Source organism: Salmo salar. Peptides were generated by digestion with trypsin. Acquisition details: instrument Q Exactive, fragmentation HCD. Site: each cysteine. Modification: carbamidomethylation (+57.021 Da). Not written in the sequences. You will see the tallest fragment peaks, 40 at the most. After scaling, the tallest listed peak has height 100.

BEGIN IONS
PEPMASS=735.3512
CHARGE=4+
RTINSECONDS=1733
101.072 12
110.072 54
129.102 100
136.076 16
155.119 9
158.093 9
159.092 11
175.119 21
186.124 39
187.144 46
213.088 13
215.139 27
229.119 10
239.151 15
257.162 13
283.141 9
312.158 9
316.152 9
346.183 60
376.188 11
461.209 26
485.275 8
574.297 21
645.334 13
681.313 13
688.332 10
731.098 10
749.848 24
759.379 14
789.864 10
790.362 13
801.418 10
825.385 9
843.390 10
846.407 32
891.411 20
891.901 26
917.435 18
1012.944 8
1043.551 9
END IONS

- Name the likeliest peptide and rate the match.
  GKATQSDLIENPWHGYSHASNAIDGNR
Probability: 0.99

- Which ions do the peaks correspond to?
  imm Q 101.072, imm H 110.072, imm Y 136.076, y1-NH3 158.093, imm W 159.092, y1 175.119, b2 186.124, internal-DL 229.119, b3-H2O 239.151, b3 257.162, internal-SDL 316.152, y3 346.183, y4 461.209, y5 574.297, y6 645.334, y13++ 681.313, b7 688.332, p-NH3++++ 731.098, y14++ 749.848, y7 759.379, b8 801.418, y8 846.407, y16++ 891.411, y9 917.435, y18++ 1012.944, b10 1043.551

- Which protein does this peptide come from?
  Uncharacterized protein isoform X1 (LOC106581124, A0ABM3DIW4), residues 36 to 62.